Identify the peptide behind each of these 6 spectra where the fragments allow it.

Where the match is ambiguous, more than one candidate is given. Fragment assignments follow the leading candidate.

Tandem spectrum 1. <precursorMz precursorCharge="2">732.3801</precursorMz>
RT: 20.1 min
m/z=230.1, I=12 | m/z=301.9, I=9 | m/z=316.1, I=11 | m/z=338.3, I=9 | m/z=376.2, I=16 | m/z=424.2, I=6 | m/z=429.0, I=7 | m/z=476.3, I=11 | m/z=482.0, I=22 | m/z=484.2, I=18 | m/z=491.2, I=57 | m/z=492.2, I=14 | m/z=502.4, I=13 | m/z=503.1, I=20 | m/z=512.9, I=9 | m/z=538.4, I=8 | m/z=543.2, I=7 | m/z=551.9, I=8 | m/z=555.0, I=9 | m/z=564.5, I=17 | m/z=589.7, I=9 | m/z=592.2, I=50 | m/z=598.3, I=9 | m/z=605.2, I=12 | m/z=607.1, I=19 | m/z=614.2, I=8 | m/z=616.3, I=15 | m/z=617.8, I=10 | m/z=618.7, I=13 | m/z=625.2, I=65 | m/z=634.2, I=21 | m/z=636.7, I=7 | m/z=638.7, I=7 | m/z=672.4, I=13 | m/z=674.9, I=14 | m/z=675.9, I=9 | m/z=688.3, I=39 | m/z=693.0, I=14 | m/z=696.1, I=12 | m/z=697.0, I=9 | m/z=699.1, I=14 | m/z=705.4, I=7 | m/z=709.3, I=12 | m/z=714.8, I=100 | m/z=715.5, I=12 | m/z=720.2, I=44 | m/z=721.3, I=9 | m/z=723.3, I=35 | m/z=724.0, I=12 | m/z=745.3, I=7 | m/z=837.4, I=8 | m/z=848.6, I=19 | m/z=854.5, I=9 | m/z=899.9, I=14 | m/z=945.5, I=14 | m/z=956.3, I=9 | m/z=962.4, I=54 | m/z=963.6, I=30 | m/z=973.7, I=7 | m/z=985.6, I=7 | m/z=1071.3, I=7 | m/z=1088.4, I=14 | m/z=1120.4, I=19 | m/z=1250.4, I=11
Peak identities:
y1+ +K[+229.1629] 376.2
y2+ +D 491.2
y3+ +T 592.2
y4+ +Q 720.2
y6+ +NQ 962.4
y8+ +SA 1120.4
y9++ +E 625.2
b6+ 616.3
b10+ 1088.4
b5-H2O+ 484.2
b6-H2O+ 598.3
b9-NH3+ 956.3
b10-NH3+ 1071.3
a3+ 316.1
parent-H2O++ 723.3
y2+ 13C 492.2
y4+ 13C 721.3
y6+ 13C 963.6
Leading candidate: TIESANQQTDK[+229.1629]
Est. probability: 99%
Chemical formula: C57[13C]4H103N16[15N]O24
Organism: Homo sapiens
Order taken from the database: T1-I2, S4-A5

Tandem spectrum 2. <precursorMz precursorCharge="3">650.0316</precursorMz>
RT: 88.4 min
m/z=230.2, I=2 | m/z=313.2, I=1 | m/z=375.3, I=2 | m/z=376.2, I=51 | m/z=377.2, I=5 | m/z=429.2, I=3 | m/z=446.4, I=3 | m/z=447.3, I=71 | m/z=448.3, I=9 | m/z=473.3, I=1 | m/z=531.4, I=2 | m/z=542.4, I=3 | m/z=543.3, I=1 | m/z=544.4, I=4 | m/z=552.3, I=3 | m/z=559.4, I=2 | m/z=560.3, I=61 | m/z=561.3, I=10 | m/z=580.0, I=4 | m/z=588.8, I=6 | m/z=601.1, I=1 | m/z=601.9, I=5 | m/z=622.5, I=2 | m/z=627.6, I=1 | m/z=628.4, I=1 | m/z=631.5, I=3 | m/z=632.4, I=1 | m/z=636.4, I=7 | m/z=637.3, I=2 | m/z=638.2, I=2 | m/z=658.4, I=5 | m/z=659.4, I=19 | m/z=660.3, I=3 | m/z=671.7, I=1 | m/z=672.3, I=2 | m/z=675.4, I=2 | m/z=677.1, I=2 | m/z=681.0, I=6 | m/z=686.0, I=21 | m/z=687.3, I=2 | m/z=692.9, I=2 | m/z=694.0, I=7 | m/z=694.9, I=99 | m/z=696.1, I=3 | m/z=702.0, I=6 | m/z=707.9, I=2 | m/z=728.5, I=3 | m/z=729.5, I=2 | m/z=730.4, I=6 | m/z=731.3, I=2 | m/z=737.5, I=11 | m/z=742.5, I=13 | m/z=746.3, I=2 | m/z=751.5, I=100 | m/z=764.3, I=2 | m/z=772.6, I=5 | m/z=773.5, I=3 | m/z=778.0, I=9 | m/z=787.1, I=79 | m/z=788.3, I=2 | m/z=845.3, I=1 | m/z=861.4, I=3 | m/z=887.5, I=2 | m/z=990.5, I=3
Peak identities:
y1+ +K[+229.1629] 376.2
y2+ +A 447.3
y3+ +L 560.3
y5+ +LV 772.6
y6+ +D 887.5
y9++ +DEA 601.9
b4+ 746.3
b5+ +D 861.4
b6+ +E 990.5
b7++ +A 531.4
b8++ +D 588.8
b10++ +LV 694.9
b11++ +L 751.5
b12++ +A 787.1
y3-H2O+ 542.4
b10-H2O++ 686.0
b11-H2O++ 742.5
b12-H2O++ 778.0
b3+ or y4+ 659.4
y1+ 13C 377.2
y2+ 13C 448.3
y3-H2O+ 13C 543.3
y3+ 13C 561.3
y5+ 13C 773.5
Leading candidate: WK[+229.1629]DSDEADLVLAK[+229.1629]
Est. probability: 99%
Chemical formula: C82[13C]8H144N18[15N]2O27
Organism: Homo sapiens
Order taken from the database: W1-S4, L9-V10

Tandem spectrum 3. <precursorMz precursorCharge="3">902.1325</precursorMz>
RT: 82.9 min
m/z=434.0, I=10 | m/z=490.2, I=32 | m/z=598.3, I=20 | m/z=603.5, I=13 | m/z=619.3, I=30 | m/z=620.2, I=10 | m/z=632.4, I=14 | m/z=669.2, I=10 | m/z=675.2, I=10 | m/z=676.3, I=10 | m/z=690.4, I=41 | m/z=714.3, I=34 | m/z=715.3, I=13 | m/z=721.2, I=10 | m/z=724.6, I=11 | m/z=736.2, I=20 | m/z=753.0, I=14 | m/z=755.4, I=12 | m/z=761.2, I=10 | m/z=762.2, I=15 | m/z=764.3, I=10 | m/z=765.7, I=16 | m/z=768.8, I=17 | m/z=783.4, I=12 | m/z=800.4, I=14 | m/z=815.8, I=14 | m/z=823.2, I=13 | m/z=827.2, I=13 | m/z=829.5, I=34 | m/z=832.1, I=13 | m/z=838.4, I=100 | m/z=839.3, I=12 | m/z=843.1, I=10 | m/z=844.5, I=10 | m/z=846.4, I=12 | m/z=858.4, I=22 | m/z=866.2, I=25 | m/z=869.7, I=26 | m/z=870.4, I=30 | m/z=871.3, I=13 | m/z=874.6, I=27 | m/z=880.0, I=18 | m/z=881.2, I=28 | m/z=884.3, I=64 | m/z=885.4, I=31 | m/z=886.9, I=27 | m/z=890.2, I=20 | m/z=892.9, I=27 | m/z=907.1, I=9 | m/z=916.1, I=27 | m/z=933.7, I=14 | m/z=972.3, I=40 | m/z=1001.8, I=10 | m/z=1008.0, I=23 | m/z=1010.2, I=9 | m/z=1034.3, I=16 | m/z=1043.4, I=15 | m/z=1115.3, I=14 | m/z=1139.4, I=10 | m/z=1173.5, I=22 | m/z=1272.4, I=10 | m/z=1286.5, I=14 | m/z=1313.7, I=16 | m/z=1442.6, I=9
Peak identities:
y2+ +NK[+229.1629] 490.2
y3+ +E 619.3
y4+ +A 690.4
y6+ +LA 874.6
y14++ 881.2
b6+ 598.3
b7+ +A 669.2
b12+ 1173.5
b13+ +L 1286.5
b18++ 916.1
b19++ +L 972.3
b20++ +A 1008.0
b18-H2O++ 907.1
y3+ 13C 620.2
Leading candidate: EAPATQASSTTQLTDTQVLAAENK[+229.1629]
Est. probability: 90%
Chemical formula: C110[13C]4H191N30[15N]O44
Organism: Homo sapiens
Order taken from the database: E1-Q6, S8-T10, T11-Q12, T14-V18, N23-K24

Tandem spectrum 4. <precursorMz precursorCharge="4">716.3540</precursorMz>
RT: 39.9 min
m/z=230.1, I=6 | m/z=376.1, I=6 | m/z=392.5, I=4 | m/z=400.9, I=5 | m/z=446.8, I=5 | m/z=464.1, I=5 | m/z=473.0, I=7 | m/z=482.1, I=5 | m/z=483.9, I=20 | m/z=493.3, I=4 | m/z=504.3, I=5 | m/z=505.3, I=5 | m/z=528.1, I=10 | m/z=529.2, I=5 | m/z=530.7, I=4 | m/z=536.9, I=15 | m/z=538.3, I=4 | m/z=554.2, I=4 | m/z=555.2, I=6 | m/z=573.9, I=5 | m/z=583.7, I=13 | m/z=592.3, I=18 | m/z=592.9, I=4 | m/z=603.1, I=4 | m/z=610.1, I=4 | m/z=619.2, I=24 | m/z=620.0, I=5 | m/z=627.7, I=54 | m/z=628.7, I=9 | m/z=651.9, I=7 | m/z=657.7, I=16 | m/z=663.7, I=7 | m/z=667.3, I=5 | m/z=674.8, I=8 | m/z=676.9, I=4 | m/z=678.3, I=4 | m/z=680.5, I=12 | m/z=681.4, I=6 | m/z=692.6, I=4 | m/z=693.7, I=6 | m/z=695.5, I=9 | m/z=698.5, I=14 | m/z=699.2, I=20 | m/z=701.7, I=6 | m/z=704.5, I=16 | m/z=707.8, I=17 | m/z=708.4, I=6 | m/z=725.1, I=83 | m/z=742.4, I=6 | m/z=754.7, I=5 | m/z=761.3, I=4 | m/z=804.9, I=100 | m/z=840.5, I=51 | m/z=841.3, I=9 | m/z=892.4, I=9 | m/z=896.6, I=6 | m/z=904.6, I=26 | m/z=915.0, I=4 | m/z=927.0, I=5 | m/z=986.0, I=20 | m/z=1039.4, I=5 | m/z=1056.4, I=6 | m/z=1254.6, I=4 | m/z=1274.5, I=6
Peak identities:
y1+ +K[+229.1629] 376.1
y4++ +C[+57.0215]NK[+229.1629] 504.3
y8++ 725.1
y8+++ 483.9
y9++ +C[+57.0215] 804.9
y9+++ 536.9
y10++ +A 840.5
y11++ +Q 904.6
y12++ +Y 986.0
y12+++ 657.7
b4+ 761.3
b5+ +M 892.4
b5++ 446.8
b6++ +Y 528.1
b7++ +Q 592.3
b8+ +A 1254.6
b8++ 627.7
b9++ +C[+57.0215] 707.8
y13-H2O+++ 695.5
b8-H2O++ or b8-NH3++ 619.2
b9-H2O++ or b9-NH3++ 699.2
Leading candidate: K[+229.1629]ENC[+57.0215]MYQAC[+57.0215]PTQDC[+57.0215]NK[+229.1629]K[+229.1629]
Est. probability: 95%
Chemical formula: C110[13C]12H199N30[15N]3O37S4
Organism: Homo sapiens
Order taken from the database: K1-C4, P10-D13, C14-K16

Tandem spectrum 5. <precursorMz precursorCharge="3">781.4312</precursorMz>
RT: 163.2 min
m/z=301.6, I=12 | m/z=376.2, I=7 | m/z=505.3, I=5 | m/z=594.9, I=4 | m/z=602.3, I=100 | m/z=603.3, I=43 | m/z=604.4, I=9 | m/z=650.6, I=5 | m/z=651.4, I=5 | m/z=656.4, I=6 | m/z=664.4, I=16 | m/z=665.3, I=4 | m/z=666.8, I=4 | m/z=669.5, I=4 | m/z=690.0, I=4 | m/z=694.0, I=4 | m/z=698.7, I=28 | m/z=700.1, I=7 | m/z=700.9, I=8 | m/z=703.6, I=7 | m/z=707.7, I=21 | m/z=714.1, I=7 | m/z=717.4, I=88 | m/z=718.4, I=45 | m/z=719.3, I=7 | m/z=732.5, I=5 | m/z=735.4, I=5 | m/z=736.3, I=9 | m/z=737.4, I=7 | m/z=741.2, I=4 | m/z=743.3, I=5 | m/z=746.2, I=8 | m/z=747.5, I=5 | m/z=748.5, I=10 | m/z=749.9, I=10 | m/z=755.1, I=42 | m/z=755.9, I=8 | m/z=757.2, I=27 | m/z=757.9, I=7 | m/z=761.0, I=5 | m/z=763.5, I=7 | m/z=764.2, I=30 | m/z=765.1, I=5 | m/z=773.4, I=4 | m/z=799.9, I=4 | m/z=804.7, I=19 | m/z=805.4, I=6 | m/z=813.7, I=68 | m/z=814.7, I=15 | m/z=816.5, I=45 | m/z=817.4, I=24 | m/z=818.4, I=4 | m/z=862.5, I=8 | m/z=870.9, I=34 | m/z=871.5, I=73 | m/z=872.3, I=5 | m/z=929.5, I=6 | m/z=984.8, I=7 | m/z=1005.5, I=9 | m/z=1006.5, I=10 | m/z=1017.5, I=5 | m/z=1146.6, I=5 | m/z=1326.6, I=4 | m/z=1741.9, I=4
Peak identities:
y1+ +K[+229.1629] 376.2
y2+ +E 505.3
y3+ +P 602.3
y3++ 301.6
y4+ +D 717.4
y5+ +V 816.5
y10++ 669.5
y18+++ 743.3
b6+ 651.4
b9+ +QLI 1005.5
b12+ +SAY 1326.6
b13++ +S 707.7
b14++ +L 764.2
b15++ +V 813.7
b16++ +D 870.9
y12-H2O++ 773.4
b11-NH3+ 1146.6
b14-H2O++ 755.1
b15-H2O++ 804.7
b13-H2O++ or b13-NH3++ 698.7
y3+ 13C 603.3
y4+ 13C 718.4
y5+ 13C 817.4
Leading candidate: DIHTLAQLISAYSLVDPEK[+229.1629]
Est. probability: 99%
Chemical formula: C103[13C]4H173N24[15N]O33
Organism: Homo sapiens
Order taken from the database: I2-A6, Q7-I9, S10-Y12

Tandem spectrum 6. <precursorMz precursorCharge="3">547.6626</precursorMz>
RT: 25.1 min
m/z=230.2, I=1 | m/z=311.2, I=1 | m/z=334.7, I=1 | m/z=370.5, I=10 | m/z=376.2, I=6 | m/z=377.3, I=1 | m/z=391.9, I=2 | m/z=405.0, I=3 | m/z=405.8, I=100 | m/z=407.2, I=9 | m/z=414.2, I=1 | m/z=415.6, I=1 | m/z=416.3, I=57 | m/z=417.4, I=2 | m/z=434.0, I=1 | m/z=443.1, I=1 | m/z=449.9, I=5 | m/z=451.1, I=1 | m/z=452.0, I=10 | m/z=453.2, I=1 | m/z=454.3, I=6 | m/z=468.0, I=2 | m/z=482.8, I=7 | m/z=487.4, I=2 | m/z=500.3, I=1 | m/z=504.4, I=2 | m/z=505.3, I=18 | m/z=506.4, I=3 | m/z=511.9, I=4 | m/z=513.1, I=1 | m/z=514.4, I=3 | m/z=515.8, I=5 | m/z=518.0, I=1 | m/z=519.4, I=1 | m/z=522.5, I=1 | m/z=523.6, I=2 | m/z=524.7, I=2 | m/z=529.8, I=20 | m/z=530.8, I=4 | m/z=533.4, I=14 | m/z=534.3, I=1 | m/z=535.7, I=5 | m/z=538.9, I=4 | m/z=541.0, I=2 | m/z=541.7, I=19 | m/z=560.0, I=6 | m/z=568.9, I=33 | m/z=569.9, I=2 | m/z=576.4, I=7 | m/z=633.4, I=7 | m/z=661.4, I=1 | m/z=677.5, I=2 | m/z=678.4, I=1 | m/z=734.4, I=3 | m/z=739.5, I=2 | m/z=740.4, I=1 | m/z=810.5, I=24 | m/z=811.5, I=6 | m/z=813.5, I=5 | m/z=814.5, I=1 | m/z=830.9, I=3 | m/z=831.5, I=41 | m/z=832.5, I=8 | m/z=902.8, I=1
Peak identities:
y1+ +K[+229.1629] 376.2
y2+ +E 505.3
y3+ +A 576.4
y4+ +T 677.5
y5+ +G 734.4
y6+ +P 831.5
y6++ 416.3
y7++ +A 452.0
b6+ 739.5
b6++ 370.5
b7+ +A 810.5
b7++ 405.8
b8++ +P 454.3
b9++ +G 482.8
b10++ +T 533.4
b11++ +A 568.9
y6-H2O+ 813.5
y6-H2O++ 407.2
parent-H2O+++ 541.7
y1+ 13C 377.3
y2+ 13C 506.4
y4+ 13C 678.4
b6+ 13C 740.4
b7+ 13C 811.5
y6-H2O+ 13C 814.5
y6+ 13C 832.5
Leading candidate: K[+229.1629]PAAAAAPGTAEK[+229.1629]
Est. probability: 75%
Other possibilities: [+229.1629]-KPAAAAAPGTAEK[+229.1629] (prob. 25%)
Same sequence; the site is what is uncertain.
Organism: Homo sapiens

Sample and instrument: The sample material stems from Homo sapiens. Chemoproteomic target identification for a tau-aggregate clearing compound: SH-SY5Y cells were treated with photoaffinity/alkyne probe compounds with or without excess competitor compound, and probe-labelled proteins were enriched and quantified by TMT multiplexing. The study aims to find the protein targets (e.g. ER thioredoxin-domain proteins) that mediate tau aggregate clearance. Experimental condition: strain: SH-SY5Y; material: cell lysate; extract: streptavidin enrichment of probe-labelled proteins. Proteolysis: trypsin. MS2 spectra: CID, acquired on Orbitrap Fusion Lumos. Fragment masses are of low resolution, good to about 0.5 m/z.